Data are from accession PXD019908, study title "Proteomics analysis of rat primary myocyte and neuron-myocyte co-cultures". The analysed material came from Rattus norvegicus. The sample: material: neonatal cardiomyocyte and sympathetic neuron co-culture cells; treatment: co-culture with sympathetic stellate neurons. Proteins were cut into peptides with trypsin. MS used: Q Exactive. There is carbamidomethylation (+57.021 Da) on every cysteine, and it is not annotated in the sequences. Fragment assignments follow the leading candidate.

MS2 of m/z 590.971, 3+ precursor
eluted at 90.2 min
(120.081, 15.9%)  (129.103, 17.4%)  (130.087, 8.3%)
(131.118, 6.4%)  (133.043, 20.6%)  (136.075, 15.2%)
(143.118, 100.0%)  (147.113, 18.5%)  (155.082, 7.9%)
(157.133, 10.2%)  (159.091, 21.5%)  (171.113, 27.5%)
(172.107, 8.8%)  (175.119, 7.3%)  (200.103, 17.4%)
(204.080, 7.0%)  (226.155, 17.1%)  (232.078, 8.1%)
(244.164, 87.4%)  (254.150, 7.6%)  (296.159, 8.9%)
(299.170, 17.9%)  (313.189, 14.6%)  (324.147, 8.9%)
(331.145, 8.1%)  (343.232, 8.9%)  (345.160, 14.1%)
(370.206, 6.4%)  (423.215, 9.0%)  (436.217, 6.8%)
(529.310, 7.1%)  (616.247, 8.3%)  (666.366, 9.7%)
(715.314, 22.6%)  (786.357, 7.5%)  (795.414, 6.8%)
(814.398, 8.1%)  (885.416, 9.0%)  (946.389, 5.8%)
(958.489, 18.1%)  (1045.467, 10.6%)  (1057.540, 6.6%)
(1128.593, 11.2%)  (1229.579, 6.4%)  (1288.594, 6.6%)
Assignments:
mz,ion
147.113,y1 +K
244.164,y2 +P
343.232,y3 +V
529.310,y4 +W
666.366,y5 +H
795.414,y6 +E
958.489,y7 +Y
1057.540,y8 +V
1128.593,y9 +A
1288.594,y10 +C
171.113,b2 +AV
299.170,b3 +Q
370.206,b4 +A
129.103,y1-H2O
130.087,y1-NH3
226.155,y2-H2O
143.118,a2
172.107,int(QA-CO)
200.103,int(QA)
345.160,int(ALC)
423.215,int(HWV)
616.247,int(YEHW)
133.043,imm(C(cam))
136.075,imm(Y)
159.091,imm(W)
Rank 1: AVQALCAVYEHWVPK [near certain, 99%]
Modifications: only the fixed ones
Molecular formula: C82H123N21O21S
Calculated mass: 1769.8923 Da
Matched intensity: 72%
Backbone bonds with an ion: 13 of 14
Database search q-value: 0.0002
Protein's organism: Rattus norvegicus
Neutral mass: 1769.891 Da
Stretches of unproven order: A1-V2